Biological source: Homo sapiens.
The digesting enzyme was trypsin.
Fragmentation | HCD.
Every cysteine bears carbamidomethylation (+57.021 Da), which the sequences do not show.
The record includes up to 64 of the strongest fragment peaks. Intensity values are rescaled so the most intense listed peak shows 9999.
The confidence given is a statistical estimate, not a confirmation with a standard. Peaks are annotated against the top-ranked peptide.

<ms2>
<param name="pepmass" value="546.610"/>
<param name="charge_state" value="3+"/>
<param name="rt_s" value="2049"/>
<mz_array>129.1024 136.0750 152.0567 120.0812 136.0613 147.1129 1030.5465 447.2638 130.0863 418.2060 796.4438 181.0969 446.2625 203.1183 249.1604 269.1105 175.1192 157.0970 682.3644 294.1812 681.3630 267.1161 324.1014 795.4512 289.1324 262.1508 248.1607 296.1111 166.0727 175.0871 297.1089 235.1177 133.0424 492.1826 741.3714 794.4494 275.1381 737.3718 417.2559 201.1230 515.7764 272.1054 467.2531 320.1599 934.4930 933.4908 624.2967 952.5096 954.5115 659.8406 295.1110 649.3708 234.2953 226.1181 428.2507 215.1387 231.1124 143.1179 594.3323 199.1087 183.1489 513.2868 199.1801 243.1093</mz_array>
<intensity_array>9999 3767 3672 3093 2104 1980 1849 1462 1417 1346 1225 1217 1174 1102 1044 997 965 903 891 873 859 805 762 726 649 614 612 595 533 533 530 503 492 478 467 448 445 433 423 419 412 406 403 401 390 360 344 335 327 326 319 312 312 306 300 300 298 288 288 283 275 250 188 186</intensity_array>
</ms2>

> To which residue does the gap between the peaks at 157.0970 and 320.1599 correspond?
A gap of 163.0629 fits tyrosine (Y), residue mass 163.0633.

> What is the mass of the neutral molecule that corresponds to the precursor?
1636.808 Da, which is the difference m/z − 1.00728 multiplied by 3.

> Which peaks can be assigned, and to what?
147.1129 [y1 +K]; 294.1812 [y2 +F]; 649.3708 [y5 +NQL]; 933.4908 [y7 +HF]; 467.2531 [y7 2+]; 1030.5465 [y8 +P]; 515.7764 [y8 2+]; 659.8406 [y10 2+ +CK]; 741.3714 [y11 2+ +Y]; 157.0970 [b1 +[Carbamyl]-I]; 320.1599 [b2 +Y]; 130.0863 [y1-NH3]; 129.1024 [a1]; 235.1177 [internal PH]; 243.1093 [internal NQ]; 289.1324 [internal CK]; 324.1014 [internal YC]; 737.3718 [internal PHFNQL]; 120.0812 [immonium F]; 133.0424 [immonium C(cam)]; 136.0750 [immonium Y]; 934.4930 [y7 isotope]

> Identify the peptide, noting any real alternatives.
1) [Carbamyl]-IYCKPHFNQLFK (prob. 90%)

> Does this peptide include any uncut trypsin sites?
No missed cleavages.

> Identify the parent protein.
LIM domain and actin-binding protein 1 (LIMA1, Q9UHB6), residues 436 to 447.

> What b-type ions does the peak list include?
b1 and b2.

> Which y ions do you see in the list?
y1, y2, y5, y7, y8, y10 and y11.